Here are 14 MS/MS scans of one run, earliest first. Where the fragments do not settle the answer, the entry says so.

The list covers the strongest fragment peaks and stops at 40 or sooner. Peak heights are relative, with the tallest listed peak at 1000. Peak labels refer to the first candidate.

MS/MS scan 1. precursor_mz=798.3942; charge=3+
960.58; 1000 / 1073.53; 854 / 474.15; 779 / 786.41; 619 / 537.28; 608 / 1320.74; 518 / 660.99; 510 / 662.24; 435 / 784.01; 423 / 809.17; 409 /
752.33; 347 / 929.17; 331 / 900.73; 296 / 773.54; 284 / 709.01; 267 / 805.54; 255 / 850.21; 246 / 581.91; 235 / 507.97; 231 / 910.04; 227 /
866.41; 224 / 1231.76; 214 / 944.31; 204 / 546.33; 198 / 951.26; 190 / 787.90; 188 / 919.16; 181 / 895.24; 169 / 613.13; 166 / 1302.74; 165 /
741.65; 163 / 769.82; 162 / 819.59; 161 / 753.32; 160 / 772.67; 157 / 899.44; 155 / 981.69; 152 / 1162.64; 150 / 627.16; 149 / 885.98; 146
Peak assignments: y4+ at 474.15, y10++ at 537.28, b12++ at 581.91, b14++ at 660.99, y6+ at 662.24, y16++ at 772.67, b18++ at 866.41, b19-H2O++ at 885.98, b19++ at 895.24, y9+ or b20++ at 960.58, y10+ at 1073.53, b12+ at 1162.64, y12+ at 1231.76, y13+ or b14-H2O+ at 1302.74, b14+ at 1320.74
Best candidate: [+229.1629]-GAAGPP[+15.9949]GPP[+15.9949]GAAGTP[+15.9949]GLQGMP[+15.9949]GER
Est. probability: 35%

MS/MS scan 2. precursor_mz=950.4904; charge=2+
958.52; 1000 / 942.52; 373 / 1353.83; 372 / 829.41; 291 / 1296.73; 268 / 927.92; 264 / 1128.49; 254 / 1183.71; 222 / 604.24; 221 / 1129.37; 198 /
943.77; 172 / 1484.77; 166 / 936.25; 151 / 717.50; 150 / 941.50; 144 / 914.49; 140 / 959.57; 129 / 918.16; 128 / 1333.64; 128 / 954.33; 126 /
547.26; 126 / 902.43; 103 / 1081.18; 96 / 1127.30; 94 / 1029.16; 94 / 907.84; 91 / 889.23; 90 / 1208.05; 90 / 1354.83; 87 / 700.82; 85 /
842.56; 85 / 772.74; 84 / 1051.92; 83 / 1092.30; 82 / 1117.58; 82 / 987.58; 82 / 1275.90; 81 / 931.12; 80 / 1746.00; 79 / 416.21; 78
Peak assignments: b2+ at 416.21, b3+ at 547.26, b4+ at 604.24, y7+ at 717.50, b7+ at 829.41, a8+ at 914.49, b8+ at 942.52, y10+ at 958.52, y10+ M+1 at 959.57, y12+ at 1128.49, y12+ M+1 at 1129.37, b11+ at 1183.71, y14+ at 1296.73, y15+ at 1353.83, y15+ M+1 at 1354.83, y16+ at 1484.77
Best candidate: [+229.1629]-GEMGPAGIP[+15.9949]GAPGLM[+15.9949]GAR
Est. probability: 35%

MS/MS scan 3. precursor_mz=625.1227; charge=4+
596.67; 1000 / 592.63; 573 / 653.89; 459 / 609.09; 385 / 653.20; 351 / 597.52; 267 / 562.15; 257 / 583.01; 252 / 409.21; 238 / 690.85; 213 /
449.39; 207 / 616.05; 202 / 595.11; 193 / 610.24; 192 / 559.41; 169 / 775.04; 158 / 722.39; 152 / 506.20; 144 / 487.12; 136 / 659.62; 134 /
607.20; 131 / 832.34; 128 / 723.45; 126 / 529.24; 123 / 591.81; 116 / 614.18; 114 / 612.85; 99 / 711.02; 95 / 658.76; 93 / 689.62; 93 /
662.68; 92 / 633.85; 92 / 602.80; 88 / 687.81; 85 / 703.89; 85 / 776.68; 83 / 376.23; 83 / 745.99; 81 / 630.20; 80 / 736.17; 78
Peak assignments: y3+ at 409.21, a1+ or b12+++ at 559.41, b13+++ at 592.63, b7++ at 596.67, y5+ at 609.09, y5+ M+1 at 610.24, b14+++ at 630.20, y12++ at 653.20, y6+ at 722.39
Best candidate: [+229.1629]-K[+229.1629]PIGSLHPGLGC[+57.0215]VLSLPHR with an M+1 precursor
Est. probability: 80%

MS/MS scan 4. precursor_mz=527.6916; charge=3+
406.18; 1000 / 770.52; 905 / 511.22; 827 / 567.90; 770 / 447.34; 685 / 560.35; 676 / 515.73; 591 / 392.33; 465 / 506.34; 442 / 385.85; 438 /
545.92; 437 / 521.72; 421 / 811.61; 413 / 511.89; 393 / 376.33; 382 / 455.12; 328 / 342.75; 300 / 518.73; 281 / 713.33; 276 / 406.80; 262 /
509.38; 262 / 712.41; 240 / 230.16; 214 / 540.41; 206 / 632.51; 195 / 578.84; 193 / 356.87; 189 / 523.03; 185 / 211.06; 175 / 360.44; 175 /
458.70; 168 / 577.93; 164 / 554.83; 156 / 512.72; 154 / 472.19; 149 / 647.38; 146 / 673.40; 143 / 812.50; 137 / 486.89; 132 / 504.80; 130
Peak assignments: b4++ at 356.87, y1+ at 376.33, y5++ at 385.85, b5++ at 406.18, y2+ at 447.34, b6++ at 455.12, b7++ at 511.22, precursor-H2O+++ at 521.72, y3+ at 560.35, b8++ at 567.90, y4+ at 673.40, b4+ at 712.41, y5+ at 770.52, b5+ at 811.61, b5+ M+1 at 812.50
Best candidate: [+229.1629]-RVNIVPILAK[+229.1629]
Est. probability: 99%

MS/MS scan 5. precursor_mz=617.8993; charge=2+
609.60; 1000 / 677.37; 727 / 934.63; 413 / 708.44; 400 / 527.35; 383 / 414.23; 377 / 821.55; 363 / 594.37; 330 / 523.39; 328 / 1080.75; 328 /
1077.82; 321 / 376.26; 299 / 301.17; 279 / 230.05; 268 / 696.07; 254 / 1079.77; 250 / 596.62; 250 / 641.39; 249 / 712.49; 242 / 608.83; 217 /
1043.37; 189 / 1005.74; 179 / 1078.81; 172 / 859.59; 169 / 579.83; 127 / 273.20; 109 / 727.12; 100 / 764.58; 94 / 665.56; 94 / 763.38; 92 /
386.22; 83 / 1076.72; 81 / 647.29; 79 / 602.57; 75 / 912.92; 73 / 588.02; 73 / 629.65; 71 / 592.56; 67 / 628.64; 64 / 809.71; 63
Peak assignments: a1+ at 273.20, b1+ at 301.17, y1+ at 376.26, a2+ at 386.22, b2+ at 414.23, y2+ at 523.39, b3+ at 527.35, y3+ at 594.37, precursor-H2O++ at 608.83, b4+ at 641.39, y4+ at 708.44, b5+ at 712.49, y5+ at 821.55, b6+ at 859.59, y6+ at 934.63
Best candidate: [+229.1629]-ALINAFK[+229.1629]
Est. probability: 99%

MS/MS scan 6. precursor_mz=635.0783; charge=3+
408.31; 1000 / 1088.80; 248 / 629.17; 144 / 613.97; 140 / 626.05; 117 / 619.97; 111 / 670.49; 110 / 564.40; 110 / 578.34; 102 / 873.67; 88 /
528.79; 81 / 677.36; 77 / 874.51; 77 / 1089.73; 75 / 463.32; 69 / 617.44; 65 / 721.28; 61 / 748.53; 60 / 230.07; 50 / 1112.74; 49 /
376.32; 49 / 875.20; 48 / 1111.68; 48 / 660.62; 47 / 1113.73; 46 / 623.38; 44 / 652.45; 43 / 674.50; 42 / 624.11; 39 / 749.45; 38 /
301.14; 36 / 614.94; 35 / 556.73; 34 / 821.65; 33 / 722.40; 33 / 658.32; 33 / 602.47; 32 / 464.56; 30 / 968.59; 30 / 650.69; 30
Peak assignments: y1+ at 376.32, b3++ at 408.31, y2+ at 463.32, b5++ at 528.79, y3+ at 564.40, b6++ at 578.34, y9++ at 602.47, b7++ at 613.97, precursor-H2O+++ at 629.17, b8++ at 670.49, y4+ at 677.36, y5+ at 748.53, y5+ M+1 at 749.45, y8+ at 1088.80, y8+ M+1 at 1089.73
Best candidate: [+229.1629]-IK[+229.1629]N[+0.9840]LQVALTSK[+229.1629]
Est. probability: 90%
Lower-ranked matches: [+229.1629]-IK[+229.1629]NLQ[+0.9840]VALTSK[+229.1629] (confidence 10%)

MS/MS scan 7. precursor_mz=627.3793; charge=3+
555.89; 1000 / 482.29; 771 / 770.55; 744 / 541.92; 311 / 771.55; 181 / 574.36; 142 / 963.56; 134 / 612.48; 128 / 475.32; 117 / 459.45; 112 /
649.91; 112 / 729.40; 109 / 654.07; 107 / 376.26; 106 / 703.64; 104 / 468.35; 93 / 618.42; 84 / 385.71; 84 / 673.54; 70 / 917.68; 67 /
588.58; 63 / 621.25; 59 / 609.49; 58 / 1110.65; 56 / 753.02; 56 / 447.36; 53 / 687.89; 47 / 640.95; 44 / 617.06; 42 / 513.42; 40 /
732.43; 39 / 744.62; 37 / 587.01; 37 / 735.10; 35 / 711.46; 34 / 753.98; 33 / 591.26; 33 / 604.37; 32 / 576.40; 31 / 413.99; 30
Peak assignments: y1+ at 376.26, y5++ at 385.71, b6++ at 413.99, y6++ at 459.45, y2+ at 475.32, b7++ at 482.29, b8++ at 555.89, y3+ at 574.36, y8++ at 576.40, b9++ at 604.37, b10++ at 654.07, y4+ at 673.54, b11++ at 703.64, b5-H2O+ at 711.46, b5+ at 729.40, b12++ at 753.02, y5+ at 770.55, y5+ M+1 at 771.55, y6+ at 917.68, b7+ at 963.56, b8+ at 1110.65
Best candidate: [+229.1629]-PMVTAPHFPVVVK[+229.1629]
Est. probability: 99%

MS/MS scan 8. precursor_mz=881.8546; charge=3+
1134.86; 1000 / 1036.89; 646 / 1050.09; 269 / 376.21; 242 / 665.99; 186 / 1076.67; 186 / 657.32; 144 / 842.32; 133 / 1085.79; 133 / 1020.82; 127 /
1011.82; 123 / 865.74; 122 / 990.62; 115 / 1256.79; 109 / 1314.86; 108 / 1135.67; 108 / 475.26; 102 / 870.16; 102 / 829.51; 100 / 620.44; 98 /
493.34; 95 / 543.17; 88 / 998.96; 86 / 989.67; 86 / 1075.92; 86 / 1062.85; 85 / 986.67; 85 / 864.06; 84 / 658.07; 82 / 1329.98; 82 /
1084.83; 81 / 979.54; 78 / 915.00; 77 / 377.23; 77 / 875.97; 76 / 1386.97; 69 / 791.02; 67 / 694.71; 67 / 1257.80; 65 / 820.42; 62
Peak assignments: y1+ at 376.21, y1+ M+1 at 377.23, y2+ at 475.26, b9++ at 493.34, b13++ at 657.32, b16++ at 791.02, y15-H2O++ at 820.42, y15++ or y6-H2O+ at 829.51, b20-H2O++ at 989.67, b20++ at 998.96, b22++ or b10+ at 1084.83, b12+ at 1256.79, b12+ M+1 at 1257.80, y11+ at 1329.98, y12+ at 1386.97
Best candidate: [+229.1629]-LSGTVGVAAVTAGPGLTNTVTAVK[+229.1629] with an M+1 precursor
Est. probability: 60%

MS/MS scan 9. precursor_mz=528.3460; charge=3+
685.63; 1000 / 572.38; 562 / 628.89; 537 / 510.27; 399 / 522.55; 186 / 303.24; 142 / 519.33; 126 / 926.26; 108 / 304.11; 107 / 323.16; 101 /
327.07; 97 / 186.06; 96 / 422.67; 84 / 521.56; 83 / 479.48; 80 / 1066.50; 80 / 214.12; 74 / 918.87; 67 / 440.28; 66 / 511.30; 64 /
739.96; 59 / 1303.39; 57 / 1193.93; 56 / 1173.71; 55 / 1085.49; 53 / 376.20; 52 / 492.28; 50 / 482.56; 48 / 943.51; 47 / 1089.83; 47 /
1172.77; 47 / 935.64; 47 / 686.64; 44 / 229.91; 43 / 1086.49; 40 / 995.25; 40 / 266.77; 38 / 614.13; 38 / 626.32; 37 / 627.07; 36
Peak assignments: a2+ at 186.06, b2+ at 214.12, y2++ at 266.77, y3++ at 323.16, b3+ at 327.07, y1+ at 376.20, y5++ at 422.67, b4+ at 440.28, y6++ at 479.48, b5-NH3+ at 510.27, b5-NH3+ M+1 at 511.30, precursor-H2O+++ at 522.55, y8++ at 572.38, b6+ at 626.32, y9++ at 628.89, y10++ at 685.63
Best candidate: NVLISVLQAIRK[+229.1629]
Est. probability: 99%

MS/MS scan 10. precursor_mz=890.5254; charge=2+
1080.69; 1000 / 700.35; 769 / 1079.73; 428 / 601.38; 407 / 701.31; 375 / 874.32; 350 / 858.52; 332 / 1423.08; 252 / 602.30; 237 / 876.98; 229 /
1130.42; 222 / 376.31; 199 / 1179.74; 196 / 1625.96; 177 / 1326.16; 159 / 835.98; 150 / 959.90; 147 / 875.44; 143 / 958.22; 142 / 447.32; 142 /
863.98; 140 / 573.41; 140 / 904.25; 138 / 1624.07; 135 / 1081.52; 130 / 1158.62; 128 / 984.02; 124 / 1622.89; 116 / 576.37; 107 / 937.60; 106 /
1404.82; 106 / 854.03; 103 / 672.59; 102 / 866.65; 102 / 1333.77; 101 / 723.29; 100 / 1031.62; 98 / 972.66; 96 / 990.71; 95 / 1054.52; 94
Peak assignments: y1+ at 376.31, y2+ at 447.32, a4+ at 573.41, y3+ at 576.37, b4+ at 601.38, b5+ at 700.35, b5+ M+1 at 701.31, y7+ at 1080.69, y7+ M+1 at 1081.52, y8+ at 1179.74, b10+ at 1333.77, b11+ at 1404.82
Best candidate: [+229.1629]-QSGVVPFIFQ[+0.9840]AK[+229.1629]
Est. probability: 99%

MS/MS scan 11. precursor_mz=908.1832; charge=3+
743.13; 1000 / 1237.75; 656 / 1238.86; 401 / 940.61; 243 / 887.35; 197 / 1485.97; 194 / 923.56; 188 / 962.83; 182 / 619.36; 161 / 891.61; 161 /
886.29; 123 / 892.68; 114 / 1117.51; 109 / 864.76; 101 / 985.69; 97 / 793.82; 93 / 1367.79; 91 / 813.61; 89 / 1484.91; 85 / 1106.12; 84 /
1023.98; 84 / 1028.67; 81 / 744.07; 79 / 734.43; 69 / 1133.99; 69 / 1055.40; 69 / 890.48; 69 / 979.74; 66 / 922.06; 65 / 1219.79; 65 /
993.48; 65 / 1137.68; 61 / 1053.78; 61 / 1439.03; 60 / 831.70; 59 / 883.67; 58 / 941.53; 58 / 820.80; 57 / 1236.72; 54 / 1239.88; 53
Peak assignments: b10++ at 619.36, y13++ at 743.13, y14++ at 793.82, y16++ at 891.61, b7-NH3+ at 923.56, b7+ at 940.61, b7+ M+1 at 941.53, y18++ at 985.69, y8+ at 993.48, y20++ at 1106.12, b10-H2O+ at 1219.79, b10+ at 1237.75, b10+ M+1 at 1238.86, y13+ at 1484.91
Best candidate: [+229.1629]-APILQSTPVTPPPLSPAFGGTSK[+229.1629] with an M+1 precursor
Est. probability: 40%

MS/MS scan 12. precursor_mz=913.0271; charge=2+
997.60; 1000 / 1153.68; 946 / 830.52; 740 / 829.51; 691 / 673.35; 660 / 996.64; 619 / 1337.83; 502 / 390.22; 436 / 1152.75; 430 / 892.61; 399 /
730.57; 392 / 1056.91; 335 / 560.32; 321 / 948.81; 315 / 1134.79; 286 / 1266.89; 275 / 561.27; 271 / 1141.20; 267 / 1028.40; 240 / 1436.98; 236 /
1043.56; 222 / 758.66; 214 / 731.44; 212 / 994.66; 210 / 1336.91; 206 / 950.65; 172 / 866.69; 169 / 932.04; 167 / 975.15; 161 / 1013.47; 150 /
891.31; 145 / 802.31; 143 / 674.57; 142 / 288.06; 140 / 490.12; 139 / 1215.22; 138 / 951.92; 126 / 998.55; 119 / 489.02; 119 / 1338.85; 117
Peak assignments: b1+ at 390.22, b3+ at 560.32, b4+ at 673.35, b5+ at 730.57, b5+ M+1 at 731.44, b6+ at 829.51, y8+ at 996.64, y10-H2O+ at 1134.79, y10+ at 1152.75, y12+ at 1336.91
Best candidate: [+229.1629]-C[+57.0215]VAIGVPTPIINWR
Est. probability: 55%

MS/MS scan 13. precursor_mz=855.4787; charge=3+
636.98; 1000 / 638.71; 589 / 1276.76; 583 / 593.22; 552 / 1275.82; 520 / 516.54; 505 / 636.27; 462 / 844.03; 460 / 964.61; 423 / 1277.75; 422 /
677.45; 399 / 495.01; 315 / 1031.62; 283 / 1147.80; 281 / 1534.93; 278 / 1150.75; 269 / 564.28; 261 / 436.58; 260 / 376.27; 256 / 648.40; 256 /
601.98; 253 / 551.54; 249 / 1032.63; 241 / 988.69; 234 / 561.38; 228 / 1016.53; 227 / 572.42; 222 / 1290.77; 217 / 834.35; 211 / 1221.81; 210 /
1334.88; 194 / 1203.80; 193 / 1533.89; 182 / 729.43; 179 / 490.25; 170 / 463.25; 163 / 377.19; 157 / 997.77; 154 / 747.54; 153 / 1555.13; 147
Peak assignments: y1+ at 376.27, b8++ at 495.01, y8++ at 516.54, b9++ at 551.54, y3+ at 572.42, b10-H2O++ at 593.22, b10++ at 601.98, y10++ at 638.71, b8+ at 988.69, y8+ at 1031.62, y10+ at 1275.82, b13+ at 1533.89
Best candidate: [+229.1629]-ATPAFTAVLTSPFPASGM[+15.9949]PVK[+229.1629]
Est. probability: 60%
Lower-ranked matches: [+229.1629]-ATPAFTAVLTSPFP[+15.9949]ASGMPVK[+229.1629] (confidence 15%)

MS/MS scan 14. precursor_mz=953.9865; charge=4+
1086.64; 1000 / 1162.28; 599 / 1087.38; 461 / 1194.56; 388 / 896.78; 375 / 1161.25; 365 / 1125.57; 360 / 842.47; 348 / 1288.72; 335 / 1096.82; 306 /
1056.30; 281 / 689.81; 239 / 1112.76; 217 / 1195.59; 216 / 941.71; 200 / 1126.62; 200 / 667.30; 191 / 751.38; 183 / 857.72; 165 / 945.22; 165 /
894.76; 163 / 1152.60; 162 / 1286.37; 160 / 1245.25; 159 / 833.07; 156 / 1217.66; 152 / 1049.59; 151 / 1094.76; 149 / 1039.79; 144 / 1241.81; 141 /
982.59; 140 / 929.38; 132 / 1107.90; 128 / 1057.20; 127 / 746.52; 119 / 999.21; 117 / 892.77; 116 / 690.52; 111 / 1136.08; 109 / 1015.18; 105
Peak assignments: b4+ at 667.30, b11++ at 689.81, b5-H2O+ or b12++ at 746.52, y7+ at 751.38, b20+++ at 842.47, b21+++ at 896.78, b17++ at 1056.30, y19++ at 1096.82, b18++ at 1112.76, y11+ at 1125.57, y11+ M+1 at 1126.62, y20++ at 1161.25, y31+++ at 1162.28, b19++ at 1194.56, y21++ at 1217.66, b10+ at 1241.81, y22++ at 1286.37, y12+ at 1288.72
Best candidate: [+229.1629]-VPQIPFGSSVHIEPYTELYHYSTSVITSSSTR with an M+1 precursor
Est. probability: 70%

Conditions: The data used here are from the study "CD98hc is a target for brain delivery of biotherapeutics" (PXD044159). The biological material was derived from Homo sapiens. Brain capillaries lysed in DDM buffer, sonicated, reduced/alkylated, TCA-precipitated, LysC/trypsin digested, TMT 10-plex labelled, pooled, high-pH reversed-phase fractionated into 8 fractions; LC-MS2/MS3 on Orbitrap Fusion. The peptides come from proteins digested with trypsin. Fragmentation by CID; spectra measured on Orbitrap Fusion. Fragment tolerance: 0.5 m/z.